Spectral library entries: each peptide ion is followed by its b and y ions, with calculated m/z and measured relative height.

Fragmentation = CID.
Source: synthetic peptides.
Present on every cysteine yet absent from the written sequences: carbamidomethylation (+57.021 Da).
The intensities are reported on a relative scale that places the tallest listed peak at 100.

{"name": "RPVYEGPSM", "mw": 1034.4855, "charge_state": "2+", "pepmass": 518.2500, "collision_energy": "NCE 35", "peaks": [[150.058,10,"y1"],[237.090,6,"y2"],[254.161,20,"b2"],[323.171,1,"b5 2+"],[334.143,44,"y3"],[351.682,3,"b6 2+"],[353.230,49,"b3"],[391.165,50,"y4"],[400.208,44,"b7 2+"],[443.725,100,"b8 2+"],[645.336,73,"b5"],[683.271,65,"y6"],[702.357,66,"b6"],[782.339,12,"y7"],[799.410,5,"b7"],[886.442,71,"b8"]]}

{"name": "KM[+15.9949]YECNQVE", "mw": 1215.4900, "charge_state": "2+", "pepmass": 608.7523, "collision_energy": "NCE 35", "peaks": [[247.129,14,"y2"],[276.138,2,"b2"],[284.625,1,"b4 2+"],[364.641,1,"b5 2+"],[375.187,2,"y3"],[421.662,2,"b6 2+"],[439.201,5,"b3"],[485.691,52,"b7 2+"],[489.230,5,"y4"],[535.226,100,"b8 2+"],[568.244,15,"b4"],[649.261,6,"y5"],[728.274,9,"b5"],[778.304,4,"y6"],[842.317,8,"b6"],[941.367,18,"y7"],[970.376,49,"b7"],[1069.444,20,"b8"],[1088.402,2,"y8"]]}

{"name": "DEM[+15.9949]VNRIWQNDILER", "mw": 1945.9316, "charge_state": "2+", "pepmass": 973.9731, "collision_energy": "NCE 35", "peaks": [[304.162,3,"y2"],[392.112,1,"b3"],[417.246,4,"y3"],[444.233,2,"y7 2+"],[491.181,1,"b4"],[530.330,47,"y4"],[537.272,3,"y8 2+"],[594.777,2,"b9 2+"],[605.224,2,"b5"],[645.357,6,"y5"],[671.865,1,"y10 2+"],[759.400,10,"y6"],[761.325,9,"b6"],[778.421,8,"y12 2+"],[822.396,5,"b13 2+"],[851.938,17,"y13 2+"],[874.409,12,"b7"],[886.917,4,"b14 2+"],[887.458,5,"y7"],[916.460,100,"y14 2+"],[1060.488,4,"b8"],[1073.537,10,"y8"],[1186.621,8,"y9"],[1188.547,2,"b9"],[1302.590,4,"b10"],[1417.616,36,"b11"],[1530.701,1,"b12"],[1643.785,1,"b13"],[1772.827,9,"b14"]]}

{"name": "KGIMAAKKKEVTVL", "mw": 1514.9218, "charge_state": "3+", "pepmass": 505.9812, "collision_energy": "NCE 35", "peaks": [[186.124,1,"b2"],[231.170,5,"y2"],[251.146,1,"b5 2+"],[299.208,1,"b3"],[332.218,1,"y3"],[350.712,1,"b7 2+"],[408.763,5,"y7 2+"],[414.760,2,"b8 2+"],[430.248,1,"b4"],[431.286,2,"y4"],[472.811,2,"y8 2+"],[478.807,6,"b9 2+"],[501.285,1,"b5"],[543.329,2,"b10 2+"],[543.848,2,"y10 2+"],[560.329,1,"y5"],[572.323,4,"b6"],[592.863,9,"b11 2+"],[609.368,4,"y11 2+"],[643.387,26,"b12 2+"],[665.910,5,"y12 2+"],[688.424,3,"y6"],[692.921,82,"b13 2+"],[694.421,100,"y13 2+"],[700.417,4,"b7"],[816.519,3,"y7"],[828.512,1,"b8"],[944.614,1,"y8"],[956.607,1,"b9"],[1015.651,1,"y9"],[1086.688,1,"y10"],[1184.718,1,"b11"],[1217.729,1,"y11"]]}

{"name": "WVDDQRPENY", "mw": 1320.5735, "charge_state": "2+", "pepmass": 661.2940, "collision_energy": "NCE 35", "peaks": [[286.155,20,"b2"],[296.124,7,"y2"],[339.664,1,"y5 2+"],[401.182,4,"b3"],[425.167,1,"y3"],[449.214,1,"b7 2+"],[516.209,17,"b4"],[518.720,1,"y8 2+"],[522.219,35,"y4"],[568.254,1,"y9 2+"],[570.757,39,"b9 2+"],[644.267,15,"b5"],[678.321,17,"y5"],[800.369,32,"b6"],[806.379,28,"y6"],[897.421,1,"b7"],[921.406,14,"y7"],[1026.464,7,"b8"],[1036.433,100,"y8"],[1135.501,5,"y9"],[1140.507,1,"b9"]]}

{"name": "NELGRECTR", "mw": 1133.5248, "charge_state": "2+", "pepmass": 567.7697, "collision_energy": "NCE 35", "peaks": [[175.119,6,"y1"],[244.093,12,"b2"],[276.167,3,"y2"],[283.124,1,"y4 2+"],[350.175,1,"b6 2+"],[357.177,9,"b3"],[361.174,3,"y5 2+"],[389.685,2,"y6 2+"],[414.198,2,"b4"],[430.190,2,"b7 2+"],[436.197,21,"y3"],[446.227,100,"y7 2+"],[480.714,4,"b8 2+"],[510.748,6,"y8 2+"],[699.342,12,"b6"],[721.341,3,"y5"],[778.362,5,"y6"],[859.373,4,"b7"],[891.447,3,"y7"],[960.420,7,"b8"],[1020.489,1,"y8"]]}

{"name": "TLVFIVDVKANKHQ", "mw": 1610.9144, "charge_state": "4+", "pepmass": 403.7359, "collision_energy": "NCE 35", "peaks": [[138.082,1,"y3 3+"],[147.076,1,"y1"],[176.096,1,"y4 3+"],[206.619,1,"y3 2+"],[215.139,9,"b2"],[242.473,1,"y6 3+"],[275.496,4,"y7 3+"],[284.135,1,"y2"],[299.159,1,"y5 2+"],[313.838,3,"y8 3+"],[314.207,3,"b3"],[346.861,11,"y9 3+"],[363.206,1,"y6 2+"],[384.556,1,"y10 3+"],[412.230,1,"y3"],[412.741,5,"y7 2+"],[433.579,12,"y11 3+"],[443.603,1,"b12 3+"],[461.276,5,"b4"],[466.602,100,"y12 3+"],[470.254,30,"y8 2+"],[489.289,1,"b13 3+"],[504.296,3,"y13 3+"],[508.313,1,"b9 2+"],[519.788,15,"y9 2+"],[526.273,1,"y4"],[543.832,1,"b10 2+"],[574.360,6,"b5"],[576.330,25,"y10 2+"],[597.310,1,"y5"],[600.853,1,"b11 2+"],[649.864,3,"y11 2+"],[673.428,1,"b6"],[699.399,1,"y12 2+"],[725.405,1,"y6"],[788.455,1,"b7"],[824.474,1,"y7"]]}

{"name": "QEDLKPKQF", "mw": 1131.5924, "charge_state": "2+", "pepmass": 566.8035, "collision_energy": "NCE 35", "peaks": [[166.086,4,"y1"],[258.108,8,"b2"],[260.150,1,"y4 2+"],[294.145,20,"y2"],[307.661,1,"b5 2+"],[356.187,15,"b6 2+"],[373.135,14,"b3"],[380.739,34,"y6 2+"],[420.235,8,"b7 2+"],[422.240,6,"y3"],[438.253,12,"y7 2+"],[484.264,89,"b8 2+"],[486.219,20,"b4"],[519.293,100,"y4"],[614.314,11,"b5"],[647.388,34,"y5"],[711.367,4,"b6"],[760.472,30,"y6"],[839.462,24,"b7"],[875.499,32,"y7"],[967.521,10,"b8"],[1004.541,1,"y8"]]}

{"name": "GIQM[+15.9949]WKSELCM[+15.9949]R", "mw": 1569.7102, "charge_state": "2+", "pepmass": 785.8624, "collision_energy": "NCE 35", "peaks": [[299.171,8,"b3"],[322.154,4,"y2"],[406.175,1,"y6 2+"],[424.210,2,"b7 2+"],[446.207,16,"b4"],[470.223,4,"y7 2+"],[482.185,24,"y3"],[545.273,3,"b9 2+"],[563.263,2,"y8 2+"],[595.269,31,"y4"],[625.289,4,"b10 2+"],[632.286,36,"b5"],[636.780,31,"y9 2+"],[698.807,8,"b11 2+"],[700.810,25,"y10 2+"],[724.312,38,"y5"],[757.352,10,"y11 2+"],[760.381,11,"b6"],[811.344,100,"y6"],[847.413,13,"b7"],[939.439,46,"y7"],[976.456,21,"b8"],[1089.540,18,"b9"],[1125.518,25,"y8"],[1249.570,5,"b10"],[1272.553,10,"y9"],[1396.606,14,"b11"]]}

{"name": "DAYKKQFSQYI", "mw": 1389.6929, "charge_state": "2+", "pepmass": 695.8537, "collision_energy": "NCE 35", "peaks": [[295.165,29,"y2"],[303.666,1,"b5 2+"],[350.135,13,"b3"],[423.224,4,"y3"],[441.229,1,"b7 2+"],[457.243,3,"y7 2+"],[478.230,5,"b4"],[484.745,3,"b8 2+"],[510.256,7,"y4"],[521.290,15,"y8 2+"],[548.775,24,"b9 2+"],[602.822,45,"y9 2+"],[606.325,19,"b5"],[630.306,46,"b10 2+"],[638.340,100,"y10 2+"],[657.324,9,"y5"],[734.383,24,"b6"],[785.383,8,"y6"],[881.452,39,"b7"],[913.478,55,"y7"],[968.484,19,"b8"],[1041.573,22,"y8"],[1096.542,29,"b9"],[1204.636,5,"y9"],[1259.605,1,"b10"]]}

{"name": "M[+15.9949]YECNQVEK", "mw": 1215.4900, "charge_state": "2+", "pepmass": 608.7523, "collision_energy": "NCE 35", "peaks": [[276.155,14,"y2"],[311.106,32,"b2"],[375.224,16,"y3"],[389.182,1,"y6 2+"],[440.149,43,"b3"],[453.703,3,"y7 2+"],[503.282,8,"y4"],[535.235,2,"y8 2+"],[600.179,56,"b4"],[617.325,16,"y5"],[714.222,3,"b5"],[777.356,79,"y6"],[842.281,10,"b6"],[906.399,100,"y7"],[941.349,19,"b7"],[1069.462,7,"y8"],[1070.392,18,"b8"]]}

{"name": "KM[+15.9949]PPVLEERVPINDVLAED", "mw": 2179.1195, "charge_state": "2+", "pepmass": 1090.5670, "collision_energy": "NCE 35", "peaks": [[334.124,1,"y3"],[373.190,1,"b3"],[447.209,1,"y4"],[470.243,1,"b4"],[546.277,2,"y5"],[548.795,1,"b9 2+"],[569.312,1,"b5"],[598.329,1,"b10 2+"],[661.304,1,"y6"],[682.396,1,"b6"],[685.352,1,"y12 2+"],[703.397,1,"b12 2+"],[749.873,1,"y13 2+"],[760.419,1,"b13 2+"],[775.347,1,"y7"],[806.415,1,"y14 2+"],[811.438,3,"b7"],[817.932,7,"b14 2+"],[867.466,6,"b15 2+"],[888.431,1,"y8"],[904.475,2,"y16 2+"],[924.008,13,"b16 2+"],[940.481,3,"b8"],[953.002,100,"y17 2+"],[959.527,16,"b17 2+"],[985.484,10,"y9"],[1024.048,32,"b18 2+"],[1026.520,11,"y18 2+"],[1096.582,1,"b9"],[1195.650,11,"b10"],[1240.653,4,"y11"],[1292.703,1,"b11"],[1369.696,6,"y12"],[1405.787,3,"b12"],[1498.738,3,"y13"],[1519.830,1,"b13"],[1611.822,4,"y14"],[1634.857,3,"b14"],[1710.891,1,"y15"],[1733.925,1,"b15"],[1807.944,2,"y16"],[1904.996,13,"y17"],[1918.047,1,"b17"]]}

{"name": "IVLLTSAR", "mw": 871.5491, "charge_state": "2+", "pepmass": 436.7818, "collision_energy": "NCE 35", "peaks": [[175.119,2,"y1"],[213.160,36,"b2"],[246.156,2,"y2"],[326.244,22,"b3"],[330.706,4,"y6 2+"],[333.188,8,"y3"],[380.240,1,"y7 2+"],[434.236,1,"y4"],[540.376,4,"b5"],[547.320,21,"y5"],[627.408,1,"b6"],[660.404,100,"y6"],[698.445,1,"b7"],[759.472,2,"y7"]]}

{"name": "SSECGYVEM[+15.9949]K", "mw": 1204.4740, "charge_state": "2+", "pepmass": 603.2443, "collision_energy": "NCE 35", "peaks": [[175.071,2,"b2"],[294.148,28,"y2"],[304.114,10,"b3"],[423.191,72,"y3"],[451.691,14,"y7 2+"],[464.145,29,"b4"],[516.212,84,"y8 2+"],[521.166,9,"b5"],[522.259,95,"y4"],[559.728,22,"y9 2+"],[684.229,32,"b6"],[685.323,33,"y5"],[742.344,96,"y6"],[783.298,50,"b7"],[902.375,100,"y7"],[912.340,20,"b8"],[1031.417,24,"y8"],[1059.376,26,"b9"],[1118.449,1,"y9"]]}